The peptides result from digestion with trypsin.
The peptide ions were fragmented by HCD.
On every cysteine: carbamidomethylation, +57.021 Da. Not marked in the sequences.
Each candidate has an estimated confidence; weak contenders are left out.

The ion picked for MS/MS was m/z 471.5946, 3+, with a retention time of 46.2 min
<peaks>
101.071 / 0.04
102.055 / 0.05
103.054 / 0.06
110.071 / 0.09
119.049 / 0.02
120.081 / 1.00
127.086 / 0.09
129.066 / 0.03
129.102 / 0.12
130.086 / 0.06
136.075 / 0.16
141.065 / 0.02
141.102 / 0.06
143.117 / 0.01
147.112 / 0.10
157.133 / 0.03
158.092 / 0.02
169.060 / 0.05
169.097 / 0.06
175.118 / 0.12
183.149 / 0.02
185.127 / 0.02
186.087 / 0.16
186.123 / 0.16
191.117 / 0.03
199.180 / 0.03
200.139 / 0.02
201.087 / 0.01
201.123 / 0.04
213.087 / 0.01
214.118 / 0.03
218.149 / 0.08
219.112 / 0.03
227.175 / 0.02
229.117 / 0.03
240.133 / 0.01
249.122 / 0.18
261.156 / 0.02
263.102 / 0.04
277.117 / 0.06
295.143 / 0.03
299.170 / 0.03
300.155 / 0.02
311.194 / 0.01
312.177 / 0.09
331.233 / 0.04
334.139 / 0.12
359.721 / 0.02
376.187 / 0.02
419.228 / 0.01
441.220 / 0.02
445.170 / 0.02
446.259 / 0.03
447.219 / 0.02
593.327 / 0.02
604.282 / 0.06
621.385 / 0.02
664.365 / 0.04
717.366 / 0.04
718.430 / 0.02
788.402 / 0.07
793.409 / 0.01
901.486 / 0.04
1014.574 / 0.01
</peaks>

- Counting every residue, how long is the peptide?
  It has 12 residues.

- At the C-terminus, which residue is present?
  R, that is, arginine.

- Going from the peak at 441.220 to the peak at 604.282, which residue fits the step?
  The residue matching the gap of 163.062 is tyrosine (Y), residue mass 163.063.

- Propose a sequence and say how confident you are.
  NVGQLLAIYEHR
Match confidence: 99%
Other contenders: none in contention

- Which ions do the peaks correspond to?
  101.071 imm. Q | 102.055 imm. E | 110.071 imm. H | 136.075 imm. Y | 158.092 y1-NH3 | 175.118 y1 | 186.123 a2 | 214.118 b2 | 299.170 internal-GQL | 312.177 y2 | 441.220 y3 | 604.282 y4 | 717.366 y5 | 788.402 y6 | 901.486 y7 | 1014.574 y8

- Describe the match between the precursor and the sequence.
  From the calculated m/z, 471.5930, an error of +3.4 ppm follows.

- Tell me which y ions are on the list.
  y1, y2, y3, y4, y5, y6, y7 and y8.

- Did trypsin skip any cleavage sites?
  Missed sites: 0.

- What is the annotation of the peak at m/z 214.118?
  That's b2 at m/z 214.118, in other words the first 2 residues (NV), charge 1+.